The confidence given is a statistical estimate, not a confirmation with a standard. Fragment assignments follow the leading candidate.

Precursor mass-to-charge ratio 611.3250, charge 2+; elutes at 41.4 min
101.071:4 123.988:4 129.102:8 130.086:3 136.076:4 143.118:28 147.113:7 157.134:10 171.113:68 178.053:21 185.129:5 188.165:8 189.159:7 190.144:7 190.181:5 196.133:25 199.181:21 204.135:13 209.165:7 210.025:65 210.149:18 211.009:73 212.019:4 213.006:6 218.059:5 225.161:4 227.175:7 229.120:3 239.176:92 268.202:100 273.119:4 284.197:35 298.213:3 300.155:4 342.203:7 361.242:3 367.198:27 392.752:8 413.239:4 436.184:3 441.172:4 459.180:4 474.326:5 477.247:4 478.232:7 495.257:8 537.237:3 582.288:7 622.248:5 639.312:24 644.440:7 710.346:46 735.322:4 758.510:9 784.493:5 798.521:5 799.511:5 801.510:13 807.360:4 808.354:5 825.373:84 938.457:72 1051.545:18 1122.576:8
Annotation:
147.113: y1
204.135: y2
367.198: y3
495.257: y4
582.288: y5
639.312: y6
710.346: y7
825.373: y8
938.457: y9
1051.545: y10
1122.576: y11
171.113: b2
284.197: b3
129.102: y1-18
130.086: y1-17
477.247: y4-18
478.232: y4-17
807.360: y8-18
808.354: y8-17
143.118: a2
157.134: internal AI-28
185.129: internal AI
199.181: internal IL-28
227.175: internal IL
229.120: internal LD
273.119: internal GSQ
298.213: internal AIL
300.155: internal LDA
342.203: internal ILD
413.239: internal AILD
436.184: internal GSQY
101.071: imm Q
136.076: imm Y
Hits: {"VAILDAGSQYGK": "very strong, 99%"}
Monoisotopic mass: 1220.6401 Da

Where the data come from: Enzyme used for proteolysis: trypsin. Peptides were fragmented with HCD and the spectra were recorded on Q Exactive.